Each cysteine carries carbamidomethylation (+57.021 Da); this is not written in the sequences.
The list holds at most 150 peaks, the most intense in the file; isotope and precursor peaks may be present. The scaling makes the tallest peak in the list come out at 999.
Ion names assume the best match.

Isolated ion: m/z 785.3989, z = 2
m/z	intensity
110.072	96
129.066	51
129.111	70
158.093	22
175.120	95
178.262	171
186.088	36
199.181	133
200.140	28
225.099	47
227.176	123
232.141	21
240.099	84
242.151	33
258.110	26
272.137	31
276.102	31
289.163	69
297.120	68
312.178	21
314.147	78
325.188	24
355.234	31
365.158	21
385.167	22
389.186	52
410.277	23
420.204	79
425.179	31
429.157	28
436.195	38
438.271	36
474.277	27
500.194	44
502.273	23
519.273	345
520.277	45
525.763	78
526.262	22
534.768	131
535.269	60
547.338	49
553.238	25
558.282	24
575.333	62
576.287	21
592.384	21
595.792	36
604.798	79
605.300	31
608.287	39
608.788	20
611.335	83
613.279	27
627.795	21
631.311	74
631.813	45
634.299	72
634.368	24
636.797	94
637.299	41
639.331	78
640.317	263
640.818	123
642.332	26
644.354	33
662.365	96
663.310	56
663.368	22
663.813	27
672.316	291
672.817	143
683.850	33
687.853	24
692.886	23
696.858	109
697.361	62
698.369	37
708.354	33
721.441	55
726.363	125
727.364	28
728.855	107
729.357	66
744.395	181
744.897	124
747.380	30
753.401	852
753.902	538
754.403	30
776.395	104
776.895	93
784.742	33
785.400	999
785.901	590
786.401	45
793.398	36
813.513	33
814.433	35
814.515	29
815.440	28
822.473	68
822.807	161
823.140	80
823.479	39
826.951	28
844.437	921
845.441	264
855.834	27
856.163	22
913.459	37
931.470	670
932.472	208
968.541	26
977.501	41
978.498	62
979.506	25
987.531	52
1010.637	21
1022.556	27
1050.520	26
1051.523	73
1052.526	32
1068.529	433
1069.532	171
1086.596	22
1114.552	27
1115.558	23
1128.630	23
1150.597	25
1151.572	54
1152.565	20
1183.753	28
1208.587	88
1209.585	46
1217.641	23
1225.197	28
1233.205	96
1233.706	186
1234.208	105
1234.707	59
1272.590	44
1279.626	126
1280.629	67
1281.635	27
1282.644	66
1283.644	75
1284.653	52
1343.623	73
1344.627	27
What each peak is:
- 110.07: immonium H
- 129.07: AG internal
- 158.09: y1-NH3
- 175.12: y1
- 199.18: a2
- 225.10: HS internal
- 227.18: b2
- 232.14: y2
- 242.15: LAG internal
- 272.14: y3-NH3
- 276.10: AGM[Oxidation] internal
- 289.16: y3
- 355.23: b4
- 389.19: LAGM[Oxidation] internal
- 420.20: y4
- 429.16: GM[Oxidation]HS internal
- 438.27: b5-CH4SO
- 474.28: a5
- 502.27: b5
- 519.27: y5
- 520.28: y5 M+1
- 525.76: y10-H2O^2
- 526.26: y10-H2O^2 M+1
- 534.77: y10^2
- 535.27: y10^2 M+1
- 575.33: b6-CH4SO
- 576.29: y11-CH4SO^2
- 604.80: y12-CH4SO^2
- 605.30: y12-CH4SO^2 M+1
- 608.29: y11^2
- 608.79: y11^2 M+1
- 611.34: a6
- 627.80: y12-H2O^2
- 634.30: y6
- 636.80: y12^2
- 637.30: y12^2 M+1
- 639.33: b6
- 640.32: y13-CH4SO^2
- 640.82: y13-CH4SO^2 M+1
- 662.37: b7-CH4SO
- 663.31: y13-H2O^2
- 663.37: b7-CH4SO M+1
- 663.81: y13-H2O^2 M+1
- 672.32: y13^2
- 672.82: y13^2 M+1
- 696.86: y14-CH4SO^2
- 697.36: y14-CH4SO^2 M+1
- 698.37: a7
- 708.35: b7-H2O
- 726.36: b7
- 727.36: b7 M+1
- 728.86: y14^2
- 729.36: y14^2 M+1
- 747.38: y7
- 753.40: precursor-CH4SO^2
- 753.90: precursor-CH4SO^2 M+1
- 754.40: precursor-CH4SO^2 M+2
- 776.40: precursor-H2O^2
- 776.90: precursor-H2O^2 M+1
- 785.40: precursor^2
- 785.90: precursor^2 M+1
- 786.40: precursor^2 M+2
- 844.44: y8
- 845.44: y8 M+1
- 913.46: y9-H2O
- 931.47: y9
- 932.47: y9 M+1
- 987.53: b10-CH4SO
- 1050.52: y10-H2O
- 1051.52: b10
- 1052.53: b10 M+1
- 1068.53: y10
- 1069.53: y10 M+1
- 1086.60: b11-CH4SO
- 1150.60: b11
- 1151.57: y11-CH4SO
- 1208.59: y12-CH4SO
- 1209.59: y12-CH4SO M+1
- 1217.64: b12-CH4SO
- 1272.59: y12
- 1279.63: y13-CH4SO
- 1280.63: y13-CH4SO M+1
- 1281.64: y13-CH4SO M+2
- 1343.62: y13
- 1344.63: y13 M+1
Suggested sequence: ILAGM[Oxidation]HSPLDVMGGR
Reliability: confident
Elemental formula: C66H112N20O20S2; Calculated mass: 1568.7803 Da; Error: +1.9 ppm; Backbone bonds with an ion: 14 of 14; Residues whose order the peaks leave open: none

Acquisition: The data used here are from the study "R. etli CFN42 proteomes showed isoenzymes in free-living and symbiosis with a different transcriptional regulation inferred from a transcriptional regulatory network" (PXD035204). The sample was prepared from Rhizobium etli CFN 42. Sample conditions: strain: CFN42; material: bacteroids from root nodules; setting: symbiosis with Phaseolus vulgaris; time: 18 days post-inoculation. The digestion used trypsin. The instrument in this experiment was LTQ; ions were fragmented by HCD.